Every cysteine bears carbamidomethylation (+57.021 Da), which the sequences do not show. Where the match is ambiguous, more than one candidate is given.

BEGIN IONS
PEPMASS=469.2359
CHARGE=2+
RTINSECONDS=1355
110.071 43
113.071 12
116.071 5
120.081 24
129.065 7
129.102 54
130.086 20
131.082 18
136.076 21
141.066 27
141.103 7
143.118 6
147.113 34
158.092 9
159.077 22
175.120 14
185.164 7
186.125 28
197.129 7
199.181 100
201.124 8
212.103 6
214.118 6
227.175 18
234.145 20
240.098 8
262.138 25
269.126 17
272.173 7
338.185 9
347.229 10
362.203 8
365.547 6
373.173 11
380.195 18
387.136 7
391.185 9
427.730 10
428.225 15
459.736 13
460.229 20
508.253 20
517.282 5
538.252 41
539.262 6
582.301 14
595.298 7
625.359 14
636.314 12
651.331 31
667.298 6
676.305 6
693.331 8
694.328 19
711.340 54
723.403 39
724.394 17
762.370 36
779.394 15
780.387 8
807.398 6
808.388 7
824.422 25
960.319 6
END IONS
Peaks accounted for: 147.11 (y1), 262.14 (y2), 391.19 (y3), 538.25 (y4), 651.33 (y5), 779.39 (y6), 159.08 (b2), 129.10 (y1-H2O), 130.09 (y1-NH3), 373.17 (y3-H2O), 762.37 (y6-NH3), 141.07 (b2-H2O), 269.13 (b3-H2O), 131.08 (a2), 460.23 (prec-H2O^2+), 120.08 (imm F)
Call: GTQLFEDK (high, 99%)
Mods: none | Chemical formula: C41H64N10O15 | Theoretical neutral mass: 936.4553 Da | Precursor mass error: +2.1 ppm | Matched intensity: 36% | Source protein: Receptor tyrosine-protein kinase erbB-2 (Erbb2, P70424) | Protein positions: 104-111 | Residues the ladder does not order: G1-T2

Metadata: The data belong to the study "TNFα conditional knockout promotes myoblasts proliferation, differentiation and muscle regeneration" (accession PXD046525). The sample originates from Mus musculus. Digest: trypsin. Which instrument and fragmentation? Orbitrap Exploris 480 and HCD.